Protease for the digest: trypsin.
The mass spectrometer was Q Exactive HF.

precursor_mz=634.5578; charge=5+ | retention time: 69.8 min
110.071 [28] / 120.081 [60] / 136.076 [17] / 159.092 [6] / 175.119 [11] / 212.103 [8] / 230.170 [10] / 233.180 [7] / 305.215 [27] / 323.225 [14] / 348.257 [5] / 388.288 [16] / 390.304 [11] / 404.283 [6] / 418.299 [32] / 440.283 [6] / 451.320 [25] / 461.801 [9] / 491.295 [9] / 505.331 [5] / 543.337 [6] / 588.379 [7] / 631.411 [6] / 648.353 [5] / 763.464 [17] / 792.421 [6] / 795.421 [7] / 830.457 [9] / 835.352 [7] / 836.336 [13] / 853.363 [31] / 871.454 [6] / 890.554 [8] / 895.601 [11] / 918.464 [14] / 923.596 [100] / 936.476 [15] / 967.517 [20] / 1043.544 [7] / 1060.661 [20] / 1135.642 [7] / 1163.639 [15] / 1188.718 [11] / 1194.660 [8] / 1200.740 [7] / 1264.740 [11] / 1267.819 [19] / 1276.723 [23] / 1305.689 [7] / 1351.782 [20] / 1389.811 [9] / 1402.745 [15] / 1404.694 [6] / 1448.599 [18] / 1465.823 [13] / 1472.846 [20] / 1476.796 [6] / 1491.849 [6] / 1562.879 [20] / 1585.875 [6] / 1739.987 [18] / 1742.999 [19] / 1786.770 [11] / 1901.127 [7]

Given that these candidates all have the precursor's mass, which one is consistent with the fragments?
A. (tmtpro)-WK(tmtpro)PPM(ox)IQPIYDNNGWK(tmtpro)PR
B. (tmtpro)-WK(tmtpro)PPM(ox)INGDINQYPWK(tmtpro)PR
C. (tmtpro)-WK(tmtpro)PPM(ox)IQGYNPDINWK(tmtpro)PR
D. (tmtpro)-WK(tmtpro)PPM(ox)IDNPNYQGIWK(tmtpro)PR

D, peptide (tmtpro)-WK(tmtpro)PPM(ox)IDNPNYQGIWK(tmtpro)PR. A count of matched b and y ions gives 5 for A, 6 for B, 6 for C and 10 for D.

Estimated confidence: high
Assignments: 136.076 = Imm-Y; 159.092 = Imm-W; 175.119 = y1; 305.215 = tag ion; 491.295 = b1; 830.457 = y11-NH3(2+); 890.554 = y4; 895.601 = a2; 923.596 = b2; 1060.661 = y6; 1188.718 = y7; 1200.740 = b5-CH4SO; 1264.740 = b5; 1351.782 = y8; 1465.823 = y9; 1562.879 = y10